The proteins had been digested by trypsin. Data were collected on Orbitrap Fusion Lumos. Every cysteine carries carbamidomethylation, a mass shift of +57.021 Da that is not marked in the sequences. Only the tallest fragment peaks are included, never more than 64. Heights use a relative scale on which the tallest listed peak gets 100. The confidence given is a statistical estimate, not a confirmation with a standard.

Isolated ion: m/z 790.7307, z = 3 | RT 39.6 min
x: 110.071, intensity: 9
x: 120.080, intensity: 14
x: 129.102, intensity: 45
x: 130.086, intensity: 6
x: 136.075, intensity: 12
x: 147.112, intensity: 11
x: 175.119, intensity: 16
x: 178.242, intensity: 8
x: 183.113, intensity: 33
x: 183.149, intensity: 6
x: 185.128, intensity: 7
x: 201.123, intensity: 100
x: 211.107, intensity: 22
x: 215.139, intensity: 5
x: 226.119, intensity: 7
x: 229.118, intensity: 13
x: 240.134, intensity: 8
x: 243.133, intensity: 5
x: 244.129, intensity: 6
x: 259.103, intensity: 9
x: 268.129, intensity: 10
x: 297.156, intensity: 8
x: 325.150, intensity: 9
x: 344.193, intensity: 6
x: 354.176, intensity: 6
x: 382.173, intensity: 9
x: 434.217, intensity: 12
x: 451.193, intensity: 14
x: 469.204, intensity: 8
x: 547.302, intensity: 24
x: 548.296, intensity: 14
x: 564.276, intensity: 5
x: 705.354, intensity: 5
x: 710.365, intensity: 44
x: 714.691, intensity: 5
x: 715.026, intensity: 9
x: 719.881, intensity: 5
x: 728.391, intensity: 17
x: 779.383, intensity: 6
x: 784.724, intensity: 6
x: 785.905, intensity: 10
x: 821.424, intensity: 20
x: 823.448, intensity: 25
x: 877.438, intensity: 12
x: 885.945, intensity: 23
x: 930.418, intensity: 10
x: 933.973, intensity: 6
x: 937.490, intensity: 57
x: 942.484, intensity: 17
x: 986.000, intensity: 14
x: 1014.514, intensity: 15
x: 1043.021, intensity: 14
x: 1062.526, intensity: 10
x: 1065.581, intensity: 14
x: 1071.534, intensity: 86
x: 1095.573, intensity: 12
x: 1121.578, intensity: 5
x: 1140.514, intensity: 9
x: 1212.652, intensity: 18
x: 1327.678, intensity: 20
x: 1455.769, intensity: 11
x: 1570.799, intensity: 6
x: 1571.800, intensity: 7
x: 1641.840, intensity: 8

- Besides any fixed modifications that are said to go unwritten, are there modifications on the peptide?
  No reportable modification.

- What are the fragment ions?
  175.119 is y1 +R; 434.217 is y3 +CV; 547.302 is y4 +L; 710.365 is y5 +Y; 823.448 is y6 +L; 937.490 is y7 +N; 1065.581 is y8 +K; 1212.652 is y9 +F; 1327.678 is y10 +D; 1455.769 is y11 +K; 728.391 is y11²⁺; 1570.799 is y12 +D; 785.905 is y12²⁺; 1641.840 is y13 +A; 821.424 is y13²⁺; 885.945 is y14²⁺ +E; 942.484 is y15²⁺ +L; 986.000 is y16²⁺ +S; 1014.514 is y17²⁺ +G; 1043.021 is y18²⁺ +G; 1071.534 is y19²⁺ +G; 714.691 is y19³⁺; 229.118 is b2 +EV; 719.881 is y11-NH3²⁺; 877.438 is y14-NH3²⁺; 933.973 is y15-NH3²⁺; 1062.526 is y19-H2O²⁺; 211.107 is b2-H2O; 268.129 is b3-H2O; 325.150 is b4-H2O; 382.173 is b5-H2O; 469.204 is b6-H2O; 1140.514 is b12-H2O; 201.123 is a2; 784.724 is parent-H2O³⁺; 215.139 is int. LE-CO; 243.133 is int. LE; 244.129 is int. DK; 259.103 is int. GGGS; 120.080 is imm F; 136.075 is imm Y; 715.026 is y19³⁺+i; 1571.800 is y12+i

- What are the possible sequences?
  1. EVGGGSLEADKDFKNLYLCVR (confidence 0.99)